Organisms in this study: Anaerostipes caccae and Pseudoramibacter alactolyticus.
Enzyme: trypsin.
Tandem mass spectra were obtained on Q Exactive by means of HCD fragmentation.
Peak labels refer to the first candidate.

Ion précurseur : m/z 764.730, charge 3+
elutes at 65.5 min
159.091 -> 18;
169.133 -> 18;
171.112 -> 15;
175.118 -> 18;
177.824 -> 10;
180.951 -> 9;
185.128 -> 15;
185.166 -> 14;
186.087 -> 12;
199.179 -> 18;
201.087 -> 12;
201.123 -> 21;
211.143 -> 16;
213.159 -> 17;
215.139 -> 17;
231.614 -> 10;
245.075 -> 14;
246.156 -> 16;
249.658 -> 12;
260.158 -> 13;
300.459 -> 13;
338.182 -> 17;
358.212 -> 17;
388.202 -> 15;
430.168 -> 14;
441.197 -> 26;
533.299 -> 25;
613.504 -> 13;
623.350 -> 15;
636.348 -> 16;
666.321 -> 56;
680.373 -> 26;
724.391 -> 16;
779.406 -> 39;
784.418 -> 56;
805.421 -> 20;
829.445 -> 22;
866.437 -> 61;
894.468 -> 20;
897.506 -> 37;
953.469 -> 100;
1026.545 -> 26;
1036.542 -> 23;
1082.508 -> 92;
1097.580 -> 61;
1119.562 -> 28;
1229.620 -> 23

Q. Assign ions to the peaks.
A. 175.12: y1 +R; 338.18: y2 +Y; 666.32: y5 +EQA; 779.41: y6 +I; 866.44: y7 +S; 953.47: y8 +S; 1082.51: y9 +E; 171.11: b2 +GI; 784.42: b7; 897.51: b8 +I; 1026.55: b9 +E; 1097.58: b10 +A; 805.42: b15-NH3 2+; 185.13: internal AI; 201.09: internal EA; 201.12: internal SI

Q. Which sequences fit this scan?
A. GINKEELIEAIESSIEQAYR
Est. probability: 99%
Other possibilities: none

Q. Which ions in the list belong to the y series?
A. y1, y2, y5, y6, y7, y8 and y9.

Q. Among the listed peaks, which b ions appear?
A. b2, b7, b8, b9 and b10.

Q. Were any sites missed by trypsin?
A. Yes: after K4 (1 in all).